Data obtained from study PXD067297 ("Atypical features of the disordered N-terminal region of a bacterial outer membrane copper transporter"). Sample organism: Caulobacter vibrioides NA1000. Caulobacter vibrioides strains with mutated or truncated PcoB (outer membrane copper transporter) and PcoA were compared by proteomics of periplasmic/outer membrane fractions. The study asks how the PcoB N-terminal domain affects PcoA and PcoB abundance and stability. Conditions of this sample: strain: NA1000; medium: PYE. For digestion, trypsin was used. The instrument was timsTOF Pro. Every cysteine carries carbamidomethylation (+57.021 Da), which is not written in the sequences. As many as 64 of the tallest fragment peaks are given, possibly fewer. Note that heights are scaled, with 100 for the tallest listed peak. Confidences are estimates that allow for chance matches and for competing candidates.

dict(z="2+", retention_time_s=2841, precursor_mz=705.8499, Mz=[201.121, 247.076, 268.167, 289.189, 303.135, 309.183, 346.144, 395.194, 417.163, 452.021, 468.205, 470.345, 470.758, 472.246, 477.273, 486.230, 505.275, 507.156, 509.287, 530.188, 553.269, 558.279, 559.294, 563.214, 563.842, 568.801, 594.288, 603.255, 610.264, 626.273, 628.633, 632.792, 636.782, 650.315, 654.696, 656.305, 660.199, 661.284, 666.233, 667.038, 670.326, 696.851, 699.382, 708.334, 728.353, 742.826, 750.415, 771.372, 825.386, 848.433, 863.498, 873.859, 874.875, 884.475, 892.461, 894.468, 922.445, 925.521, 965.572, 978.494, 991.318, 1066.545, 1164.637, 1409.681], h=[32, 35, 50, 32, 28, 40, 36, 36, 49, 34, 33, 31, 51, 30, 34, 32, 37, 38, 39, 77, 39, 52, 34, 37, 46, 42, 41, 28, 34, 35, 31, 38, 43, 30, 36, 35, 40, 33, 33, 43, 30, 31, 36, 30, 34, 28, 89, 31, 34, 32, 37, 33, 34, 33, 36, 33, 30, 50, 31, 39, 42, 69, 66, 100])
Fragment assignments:
mz,ion
750.42,y6
863.50,y7
1164.64,y10
247.08,b2
346.14,b3
661.28,b6
530.19,b5-H2O
696.85,prec-H2O^2
Proposed peptides:
1. MDVSDLELLGYR (good)
Chemical formula: C61H99N15O21S
Calculated monoisotopic mass: 1409.6861 Da
Precursor error: -0.6 ppm
Share of listed intensity explained: 16%
Bond coverage: 4 of 11
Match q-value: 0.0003
Residues the ladder does not order: M1-D2, S4-D5, E7-R12